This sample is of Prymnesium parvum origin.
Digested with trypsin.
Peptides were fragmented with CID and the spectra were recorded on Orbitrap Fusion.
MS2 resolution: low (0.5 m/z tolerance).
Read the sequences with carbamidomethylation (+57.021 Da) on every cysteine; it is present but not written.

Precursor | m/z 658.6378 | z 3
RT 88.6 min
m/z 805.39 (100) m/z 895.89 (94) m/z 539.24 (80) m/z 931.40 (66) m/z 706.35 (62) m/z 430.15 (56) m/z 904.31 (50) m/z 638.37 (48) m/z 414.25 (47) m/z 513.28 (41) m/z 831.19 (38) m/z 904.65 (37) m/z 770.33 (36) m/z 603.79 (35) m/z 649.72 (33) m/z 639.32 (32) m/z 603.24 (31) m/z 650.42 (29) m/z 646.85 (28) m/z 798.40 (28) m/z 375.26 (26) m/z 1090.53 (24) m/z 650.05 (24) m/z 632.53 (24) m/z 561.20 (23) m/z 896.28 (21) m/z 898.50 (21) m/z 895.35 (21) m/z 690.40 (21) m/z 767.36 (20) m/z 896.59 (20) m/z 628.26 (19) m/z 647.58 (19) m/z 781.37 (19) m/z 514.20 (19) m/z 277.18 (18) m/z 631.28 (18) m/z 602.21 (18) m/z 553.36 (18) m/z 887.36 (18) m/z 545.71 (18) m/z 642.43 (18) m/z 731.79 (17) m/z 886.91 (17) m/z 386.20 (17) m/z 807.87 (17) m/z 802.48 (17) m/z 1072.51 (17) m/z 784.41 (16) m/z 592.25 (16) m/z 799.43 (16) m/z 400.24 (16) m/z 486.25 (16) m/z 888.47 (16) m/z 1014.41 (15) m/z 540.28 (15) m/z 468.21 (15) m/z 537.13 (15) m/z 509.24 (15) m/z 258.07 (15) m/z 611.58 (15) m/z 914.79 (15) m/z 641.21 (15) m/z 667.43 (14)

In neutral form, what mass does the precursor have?
First m/z − 1.00728, then × 3: 1972.892 Da.

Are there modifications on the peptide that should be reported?
No, none.

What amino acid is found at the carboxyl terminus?
Lysine (K).

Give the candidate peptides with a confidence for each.
1. LAEQAERYDEMVNFMK (confidence 99%)

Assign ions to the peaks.
y14^2 895.89
y4 539.24
y15^2 931.40
y5 638.37
b5 513.28
y13^2 831.19
b10^2 603.24
b7 798.40
y7 898.50
b7-NH3 781.37
b5 iso1 514.20
b6 642.43
y11^2 731.79
b7 iso1 799.43
y4 iso1 540.28
b15^2 914.79

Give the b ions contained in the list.
b5, b6, b7, b10 and b15.

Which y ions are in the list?
y4, y5, y7, y11, y13, y14 and y15.